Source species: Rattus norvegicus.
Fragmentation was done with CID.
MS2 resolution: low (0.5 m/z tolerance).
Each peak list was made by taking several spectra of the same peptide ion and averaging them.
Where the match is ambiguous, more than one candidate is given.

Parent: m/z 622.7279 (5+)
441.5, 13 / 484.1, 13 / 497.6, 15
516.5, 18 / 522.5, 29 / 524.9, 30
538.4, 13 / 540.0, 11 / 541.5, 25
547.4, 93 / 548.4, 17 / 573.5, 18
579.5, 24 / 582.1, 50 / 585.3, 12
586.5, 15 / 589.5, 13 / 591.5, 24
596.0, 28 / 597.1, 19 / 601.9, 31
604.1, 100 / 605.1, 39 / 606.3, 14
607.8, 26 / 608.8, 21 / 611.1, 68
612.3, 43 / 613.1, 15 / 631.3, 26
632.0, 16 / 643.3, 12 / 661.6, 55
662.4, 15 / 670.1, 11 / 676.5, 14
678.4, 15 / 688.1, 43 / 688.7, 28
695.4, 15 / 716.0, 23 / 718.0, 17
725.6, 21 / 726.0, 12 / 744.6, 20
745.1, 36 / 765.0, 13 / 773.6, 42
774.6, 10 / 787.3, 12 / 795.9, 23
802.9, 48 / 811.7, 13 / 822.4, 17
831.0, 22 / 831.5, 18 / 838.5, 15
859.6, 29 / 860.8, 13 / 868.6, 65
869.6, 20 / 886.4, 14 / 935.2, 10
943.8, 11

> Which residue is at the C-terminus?
Lysine, written K.

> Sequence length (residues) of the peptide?
27 residues in total.

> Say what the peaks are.
547.4 [b9++] | 582.1 [y10++] | 604.1 [b10++] | 661.6 [b11++] | 688.1 [y12++ or b18+++] | 725.6 [b12++] | 745.1 [y13++] | 773.6 [y14++] | 831.0 [y15++] | 838.5 [y7] | 868.6 [b15++]

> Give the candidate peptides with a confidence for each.
KGHFYVFDVLDQDGNIVNPLEIQAHLK
Certainty: very high

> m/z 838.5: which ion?
m/z 838.5 is assigned as y7, that is, the last 7 residues (EIQAHLK), charge 1+.

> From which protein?
Carnitine O-palmitoyltransferase 2, mitochondrial (Cpt2, P18886), residues 248 to 274.

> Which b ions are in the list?
b9, b10, b11, b12 and b15.